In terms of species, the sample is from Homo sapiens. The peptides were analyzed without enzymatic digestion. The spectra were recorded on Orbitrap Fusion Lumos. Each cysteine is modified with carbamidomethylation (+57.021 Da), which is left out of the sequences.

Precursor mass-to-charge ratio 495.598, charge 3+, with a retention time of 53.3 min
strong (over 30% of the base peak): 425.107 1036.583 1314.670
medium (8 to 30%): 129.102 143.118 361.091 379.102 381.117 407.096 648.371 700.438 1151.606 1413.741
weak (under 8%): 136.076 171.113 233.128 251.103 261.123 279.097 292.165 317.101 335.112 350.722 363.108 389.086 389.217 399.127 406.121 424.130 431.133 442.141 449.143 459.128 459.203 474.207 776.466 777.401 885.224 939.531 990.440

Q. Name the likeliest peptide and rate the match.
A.
1) AVYDPYKPYQLK (99%)

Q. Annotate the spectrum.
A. 648.371 [y5] | 776.466 [y6 +K] | 939.531 [y7 +Y] | 1036.583 [y8 +P] | 1151.606 [y9 +D] | 1314.670 [y10 +Y] | 1413.741 [y11 +V] | 171.113 [b2 +AV] | 129.102 [y1-H2O] | 143.118 [a2] | 233.128 [int PY-CO] | 251.103 [int YD-CO] | 261.123 [int PY] | 279.097 [int YD] | 292.165 [int YK] | 389.217 [int PYK] | 136.076 [imm(Y)]

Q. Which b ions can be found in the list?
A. b2.

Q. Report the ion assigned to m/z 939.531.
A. The ion y7 accounts for m/z 939.531: the last 7 residues (YKPYQLK), charge 1+.

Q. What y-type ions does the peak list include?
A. y5, y6, y7, y8, y9, y10 and y11.

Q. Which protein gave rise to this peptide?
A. Conserved oligomeric Golgi complex subunit 7 (COG7, P83436), residues 350 to 361.